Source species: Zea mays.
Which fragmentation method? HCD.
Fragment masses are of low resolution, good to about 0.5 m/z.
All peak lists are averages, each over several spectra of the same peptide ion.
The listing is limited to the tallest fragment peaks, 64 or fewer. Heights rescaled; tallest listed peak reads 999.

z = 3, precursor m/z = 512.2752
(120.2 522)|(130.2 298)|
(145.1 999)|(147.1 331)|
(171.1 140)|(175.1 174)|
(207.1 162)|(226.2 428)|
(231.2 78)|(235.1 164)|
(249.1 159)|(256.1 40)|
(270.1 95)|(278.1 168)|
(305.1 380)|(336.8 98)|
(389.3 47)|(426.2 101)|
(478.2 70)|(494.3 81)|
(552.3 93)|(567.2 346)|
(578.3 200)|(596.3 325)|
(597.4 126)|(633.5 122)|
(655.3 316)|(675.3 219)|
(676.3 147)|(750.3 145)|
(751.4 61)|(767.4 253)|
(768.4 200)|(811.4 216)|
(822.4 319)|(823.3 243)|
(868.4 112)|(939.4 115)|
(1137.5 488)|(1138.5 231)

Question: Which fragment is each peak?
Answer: 147.1 y1 +K; 305.1 y3 +GT; 567.2 y5 +FD; 767.4 y7 +LS; 868.4 y8 +T; 939.4 y9 +A; 1137.5 y11 +PT; 633.5 y12 2+ +K; 270.1 b3 +TAP; 596.3 b6 +KPT; 231.2 y2-NH3; 478.2 b5-NH3; 578.3 b6-H2O; 145.1 a2; 426.2 y8-NH3 2+ or y8-H2O 2+; 750.3 b8-H2O or y7-NH3; 120.2 imm F; 597.4 b6 13C; 1138.5 y11 13C

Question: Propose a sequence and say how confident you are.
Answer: TAPKPTATLSFDGTK 99%